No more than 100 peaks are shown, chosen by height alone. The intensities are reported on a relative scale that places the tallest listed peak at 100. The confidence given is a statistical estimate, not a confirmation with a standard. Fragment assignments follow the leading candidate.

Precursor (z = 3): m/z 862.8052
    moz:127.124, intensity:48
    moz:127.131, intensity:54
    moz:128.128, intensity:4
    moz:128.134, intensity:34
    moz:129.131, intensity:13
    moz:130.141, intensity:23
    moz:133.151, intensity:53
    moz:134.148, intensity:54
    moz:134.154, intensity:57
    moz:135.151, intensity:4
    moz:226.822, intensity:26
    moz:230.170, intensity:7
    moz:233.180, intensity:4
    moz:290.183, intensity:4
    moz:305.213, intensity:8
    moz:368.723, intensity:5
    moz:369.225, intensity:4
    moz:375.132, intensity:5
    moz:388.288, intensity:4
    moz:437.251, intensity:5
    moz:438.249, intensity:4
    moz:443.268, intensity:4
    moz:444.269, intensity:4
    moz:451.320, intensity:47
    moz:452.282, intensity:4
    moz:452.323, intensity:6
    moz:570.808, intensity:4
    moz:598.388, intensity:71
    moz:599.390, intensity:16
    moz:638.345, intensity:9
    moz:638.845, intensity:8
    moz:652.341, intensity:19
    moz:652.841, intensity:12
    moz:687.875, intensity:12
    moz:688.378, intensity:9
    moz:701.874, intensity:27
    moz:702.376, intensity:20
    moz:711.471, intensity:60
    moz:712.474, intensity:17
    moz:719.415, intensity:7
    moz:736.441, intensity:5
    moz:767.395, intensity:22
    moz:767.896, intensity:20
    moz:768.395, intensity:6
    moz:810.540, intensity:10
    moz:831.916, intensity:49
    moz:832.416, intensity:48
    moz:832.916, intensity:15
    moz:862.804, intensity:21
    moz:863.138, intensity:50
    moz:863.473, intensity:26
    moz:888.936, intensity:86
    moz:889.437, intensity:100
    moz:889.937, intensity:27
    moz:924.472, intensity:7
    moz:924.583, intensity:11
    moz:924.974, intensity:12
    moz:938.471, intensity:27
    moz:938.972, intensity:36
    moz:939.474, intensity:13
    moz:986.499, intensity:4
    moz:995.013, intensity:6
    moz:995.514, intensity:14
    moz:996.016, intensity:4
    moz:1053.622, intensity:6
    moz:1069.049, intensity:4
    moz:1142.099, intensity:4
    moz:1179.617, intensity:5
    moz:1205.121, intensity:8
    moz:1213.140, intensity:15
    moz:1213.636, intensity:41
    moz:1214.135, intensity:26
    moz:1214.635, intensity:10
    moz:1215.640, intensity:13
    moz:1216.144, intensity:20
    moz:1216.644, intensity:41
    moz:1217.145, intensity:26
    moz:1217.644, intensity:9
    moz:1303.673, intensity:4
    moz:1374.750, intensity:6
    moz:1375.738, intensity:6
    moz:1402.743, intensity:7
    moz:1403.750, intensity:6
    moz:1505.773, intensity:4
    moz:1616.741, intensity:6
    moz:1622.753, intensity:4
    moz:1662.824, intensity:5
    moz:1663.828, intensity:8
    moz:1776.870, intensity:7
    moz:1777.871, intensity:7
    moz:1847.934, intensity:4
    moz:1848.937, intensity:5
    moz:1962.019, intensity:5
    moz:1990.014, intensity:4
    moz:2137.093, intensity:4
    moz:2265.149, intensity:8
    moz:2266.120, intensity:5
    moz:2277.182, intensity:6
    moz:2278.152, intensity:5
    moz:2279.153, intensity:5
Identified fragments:
451.32 → y(1) +K(+304.21)
598.39 → y(2) +F
711.47 → y(3) +L
810.54 → y(4) +V
924.58 → y(5) +N
1053.62 → y(6) +E
452.28 → b(1) +(+304.21)-F
736.44 → b(3) +QR
368.72 → b(3)++
570.81 → b(7)++
1303.67 → b(8) +Y
652.34 → b(8)++
1402.74 → b(9) +V
701.87 → b(9)++
767.40 → b(10)++ +M
1662.82 → b(11) +E
831.92 → b(11)++
1776.87 → b(12) +N
888.94 → b(12)++
938.47 → b(13)++ +V
995.01 → b(14)++ +L
719.42 → b(3)-NH3
986.50 → b(14)-NH3++
1374.75 → a(9)
862.80 → precursor+++
375.13 → internal-MEN
305.21 → whole tag
127.12 → reporter ion
127.13 → reporter ion
128.13 → reporter ion
128.13 → reporter ion
129.13 → reporter ion
130.14 → reporter ion
133.15 → reporter ion
134.15 → reporter ion
134.15 → reporter ion
135.15 → reporter ion
369.23 → b(3)++ isotope
452.32 → y(1) isotope
599.39 → y(2) isotope
652.84 → b(8)++ isotope
702.38 → b(9)++ isotope
712.47 → y(3) isotope
767.90 → b(10)++ isotope
768.40 → b(10)++ 2nd isotope
832.42 → b(11)++ isotope
832.92 → b(11)++ 2nd isotope
863.14 → precursor+++ isotope
863.47 → precursor+++ 2nd isotope
889.44 → b(12)++ isotope
889.94 → b(12)++ 2nd isotope
938.97 → b(13)++ isotope
939.47 → b(13)++ 2nd isotope
995.51 → b(14)++ isotope
996.02 → b(14)++ 2nd isotope
1403.75 → b(9) isotope
1663.83 → b(11) isotope
1777.87 → b(12) isotope
Call: (+304.21)-FQRPYGSYVMENVLFK(+304.21)
Match confidence: very high
Close rivals: none
Mods: a TMTpro tag on the N-terminus and a TMTpro tag on K16
Chemical formula: C109[13C]14H186N24[15N]4O30S
Explained intensity: 76%
Backbone bonds with an ion: 11 of 15
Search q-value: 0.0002
Neutral mass: 2585.394 Da
Order taken from the database: Q2-R3, P4-S7

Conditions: Proteins were cut into peptides with trypsin. Data acquired on Orbitrap Fusion Lumos.